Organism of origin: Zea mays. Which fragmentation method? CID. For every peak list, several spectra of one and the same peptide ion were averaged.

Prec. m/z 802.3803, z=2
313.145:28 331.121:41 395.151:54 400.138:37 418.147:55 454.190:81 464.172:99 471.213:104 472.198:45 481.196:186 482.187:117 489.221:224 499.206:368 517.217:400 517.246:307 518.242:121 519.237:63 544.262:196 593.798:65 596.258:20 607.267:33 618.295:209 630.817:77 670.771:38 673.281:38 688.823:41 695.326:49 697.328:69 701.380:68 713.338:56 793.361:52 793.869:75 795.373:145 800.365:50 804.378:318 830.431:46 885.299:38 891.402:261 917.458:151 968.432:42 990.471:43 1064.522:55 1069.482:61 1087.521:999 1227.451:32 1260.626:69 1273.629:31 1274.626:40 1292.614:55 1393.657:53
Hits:
  GEGSSVPVSWTPGMGR [confident, 99%]
PTMs: none
Theoretical neutral mass: 1602.7460 Da
Backbone bonds with an ion: 8 of 15
Order taken from the database: G1-S4, P12-R16
Assignments: 331.121 b4 | 400.138 b5-H2O | 418.147 b5 | 489.221 a6 | 499.206 b6-H2O | 517.217 b6 | 517.246 y5 | 518.242 y5 isotope | 519.237 y5 2nd isotope | 544.262 y10^2+ | 593.798 y11^2+ | 596.258 b7-H2O | 618.295 y6 | 695.326 b8-H2O | 713.338 b8 | 793.361 parent-H2O^2+ | 793.869 parent-NH3^2+ | 800.365 b9 | 804.378 y7 | 891.402 y8 | 968.432 b10-H2O | 990.471 y9 | 1069.482 b11-H2O | 1273.629 y12 | 1274.626 y12 isotope